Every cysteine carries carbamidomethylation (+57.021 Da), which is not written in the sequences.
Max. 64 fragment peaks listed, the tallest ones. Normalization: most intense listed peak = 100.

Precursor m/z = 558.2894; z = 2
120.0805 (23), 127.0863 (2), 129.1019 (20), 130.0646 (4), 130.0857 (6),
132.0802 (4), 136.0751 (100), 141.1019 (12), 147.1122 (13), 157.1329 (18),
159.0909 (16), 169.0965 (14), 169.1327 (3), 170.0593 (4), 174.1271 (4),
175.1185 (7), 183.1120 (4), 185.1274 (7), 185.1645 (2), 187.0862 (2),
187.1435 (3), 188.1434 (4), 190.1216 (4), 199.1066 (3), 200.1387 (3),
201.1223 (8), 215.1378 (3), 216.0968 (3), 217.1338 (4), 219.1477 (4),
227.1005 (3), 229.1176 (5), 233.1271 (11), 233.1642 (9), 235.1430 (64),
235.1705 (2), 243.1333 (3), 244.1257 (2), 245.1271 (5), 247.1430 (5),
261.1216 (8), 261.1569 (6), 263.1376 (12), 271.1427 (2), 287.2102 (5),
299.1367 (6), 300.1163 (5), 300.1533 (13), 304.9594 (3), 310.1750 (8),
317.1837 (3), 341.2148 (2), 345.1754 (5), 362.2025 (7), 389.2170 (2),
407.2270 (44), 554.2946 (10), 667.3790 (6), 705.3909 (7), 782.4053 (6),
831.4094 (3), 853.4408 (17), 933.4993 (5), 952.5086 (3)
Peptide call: YVAN[Deamidated]LFPYK
Probability correct: 99%
Elemental formula: C56H78N10O14 | Mass error: -5.1 ppm | Matched intensity: 67% | Backbone bonds with an ion: 8 of 8 | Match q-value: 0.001 | Taxon: Mus musculus | Measured neutral mass: 1114.564 Da
Peak labels: 120.0805 (imm. F), 129.1019 (y1-H2O), 130.0857 (y1-NH3), 136.0751 (imm. Y), 147.1122 (y1), 201.1223 (int(N[Deamidated]L-CO)), 229.1176 (int(N[Deamidated]L)), 233.1271 (int(PY-CO)), 233.1642 (int(LF-CO)), 235.1430 (a2), 245.1271 (b2-H2O), 261.1216 (int(PY)), 261.1569 (int(LF)), 263.1376 (b2), 300.1533 (int(AN[Deamidated]L)), 310.1750 (y2), 389.2170 (y3-H2O), 407.2270 (y3), 554.2946 (y4), 667.3790 (y5), 782.4053 (y6), 853.4408 (y7), 952.5086 (y8)

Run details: The material is from Mus musculus. Sample conditions: material: male germ cells; fraction: fraction 4. Digestion enzyme: trypsin. How were the spectra acquired? On Q Exactive HF, using HCD.